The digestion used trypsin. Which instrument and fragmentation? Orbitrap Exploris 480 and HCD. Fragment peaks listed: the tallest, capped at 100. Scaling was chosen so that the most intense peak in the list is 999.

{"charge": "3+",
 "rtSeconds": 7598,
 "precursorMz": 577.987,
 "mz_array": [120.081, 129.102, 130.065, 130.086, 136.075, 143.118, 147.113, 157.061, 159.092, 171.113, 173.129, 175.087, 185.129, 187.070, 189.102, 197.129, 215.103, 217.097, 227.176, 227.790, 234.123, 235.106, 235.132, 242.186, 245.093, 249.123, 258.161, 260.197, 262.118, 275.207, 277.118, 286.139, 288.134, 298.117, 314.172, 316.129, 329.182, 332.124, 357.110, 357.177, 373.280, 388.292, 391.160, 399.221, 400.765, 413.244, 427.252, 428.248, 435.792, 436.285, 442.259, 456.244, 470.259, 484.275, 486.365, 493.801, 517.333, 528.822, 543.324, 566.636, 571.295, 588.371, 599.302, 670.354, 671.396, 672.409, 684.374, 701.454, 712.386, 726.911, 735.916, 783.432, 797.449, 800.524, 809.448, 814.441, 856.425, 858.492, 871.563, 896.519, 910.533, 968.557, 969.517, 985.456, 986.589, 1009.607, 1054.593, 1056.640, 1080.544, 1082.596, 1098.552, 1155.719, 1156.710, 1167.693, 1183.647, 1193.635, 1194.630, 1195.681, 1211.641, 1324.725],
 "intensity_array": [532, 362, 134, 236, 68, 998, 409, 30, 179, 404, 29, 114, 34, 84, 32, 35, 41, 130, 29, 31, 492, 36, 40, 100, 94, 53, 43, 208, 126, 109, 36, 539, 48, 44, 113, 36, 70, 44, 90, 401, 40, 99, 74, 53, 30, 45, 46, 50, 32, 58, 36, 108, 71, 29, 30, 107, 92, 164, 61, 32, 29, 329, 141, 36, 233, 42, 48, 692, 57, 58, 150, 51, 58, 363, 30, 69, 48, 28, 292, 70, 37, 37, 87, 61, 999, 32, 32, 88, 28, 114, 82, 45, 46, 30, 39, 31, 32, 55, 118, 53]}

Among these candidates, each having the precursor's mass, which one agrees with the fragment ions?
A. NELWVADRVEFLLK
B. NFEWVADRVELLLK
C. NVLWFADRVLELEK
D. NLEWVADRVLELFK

Choose B, NFEWVADRVELLLK. b and y ions matched to peaks: 5 for A, 12 for B, 2 for C and 3 for D.

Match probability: 99%
Fragment annotation:
  147.113 y1
  260.197 y2
  373.280 y3
  486.365 y4
  435.792 y7²⁺
  1056.640 y9
  528.822 y9²⁺
  671.396 y11²⁺
  735.916 y12²⁺
  809.448 y13²⁺
  262.118 b2
  391.160 b3
  129.102 y1-H2O
  130.086 y1-NH3
  242.186 y2-H2O
  726.911 y12-H2O²⁺
  245.093 b2-NH3
  234.123 a2
  286.139 int VAD
  120.081 imm(F)
  159.092 imm(W)